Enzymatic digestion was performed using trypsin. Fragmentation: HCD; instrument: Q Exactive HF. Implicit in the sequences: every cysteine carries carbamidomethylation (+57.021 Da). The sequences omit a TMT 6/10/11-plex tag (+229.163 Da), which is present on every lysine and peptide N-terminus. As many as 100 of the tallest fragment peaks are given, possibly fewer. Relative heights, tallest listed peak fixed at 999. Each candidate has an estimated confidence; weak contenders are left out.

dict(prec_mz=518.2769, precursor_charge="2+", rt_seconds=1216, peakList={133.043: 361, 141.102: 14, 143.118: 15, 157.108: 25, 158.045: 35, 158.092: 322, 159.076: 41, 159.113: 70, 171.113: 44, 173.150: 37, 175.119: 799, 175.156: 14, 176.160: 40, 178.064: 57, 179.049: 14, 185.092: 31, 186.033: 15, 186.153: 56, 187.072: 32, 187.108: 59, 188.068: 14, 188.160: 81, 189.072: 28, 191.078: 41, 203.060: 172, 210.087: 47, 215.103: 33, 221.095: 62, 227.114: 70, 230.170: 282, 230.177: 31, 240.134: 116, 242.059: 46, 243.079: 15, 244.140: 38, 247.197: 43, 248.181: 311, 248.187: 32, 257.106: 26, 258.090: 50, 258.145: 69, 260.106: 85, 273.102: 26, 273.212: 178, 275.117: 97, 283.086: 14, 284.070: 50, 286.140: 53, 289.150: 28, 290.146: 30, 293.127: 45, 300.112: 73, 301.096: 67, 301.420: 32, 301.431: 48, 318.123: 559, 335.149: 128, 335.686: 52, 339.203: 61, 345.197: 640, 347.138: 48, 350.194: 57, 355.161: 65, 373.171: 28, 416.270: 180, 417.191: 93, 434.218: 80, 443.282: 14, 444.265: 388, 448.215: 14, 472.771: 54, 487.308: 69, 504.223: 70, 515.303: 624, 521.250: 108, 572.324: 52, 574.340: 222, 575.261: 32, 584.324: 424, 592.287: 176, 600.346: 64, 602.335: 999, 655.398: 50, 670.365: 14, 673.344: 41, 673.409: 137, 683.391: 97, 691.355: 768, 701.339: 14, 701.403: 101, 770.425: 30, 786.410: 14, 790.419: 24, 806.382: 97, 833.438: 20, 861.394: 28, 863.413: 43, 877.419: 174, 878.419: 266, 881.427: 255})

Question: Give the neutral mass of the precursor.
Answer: 1034.539 Da. Working: subtract the proton mass 1.00728 from the m/z, then multiply by 2.

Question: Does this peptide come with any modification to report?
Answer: None.

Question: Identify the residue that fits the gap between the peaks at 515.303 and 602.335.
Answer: Gap of 87.032 observed, consistent with residue mass 87.032 for serine (S).

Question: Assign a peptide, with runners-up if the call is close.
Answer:
#1 DVASVCR 99%

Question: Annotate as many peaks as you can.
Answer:
  133.043 immonium C(cam)
  143.118 internal VA-CO
  157.108 y1-H2O
  158.092 y1-NH3
  159.076 internal AS
  159.113 internal SV-CO
  171.113 internal VA
  175.119 y1
  187.108 internal SV
  230.170 cleaved tag
  240.134 internal VAS-H2O
  258.145 internal VAS
  260.106 internal VC
  318.123 y2-NH3
  335.149 y2
  345.197 b1
  347.138 internal SVC
  416.270 a2
  417.191 y3-NH3
  434.218 y3
  444.265 b2
  487.308 a3
  504.223 y4-NH3
  515.303 b3
  521.250 y4
  574.340 a4
  575.261 y5-NH3
  584.324 b4-H2O
  592.287 y5
  602.335 b4
  673.344 y6-H2O
  673.409 a5
  683.391 b5-H2O
  691.355 y6
  701.403 b5

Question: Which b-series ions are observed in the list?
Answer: b1, b2, b3, b4 and b5.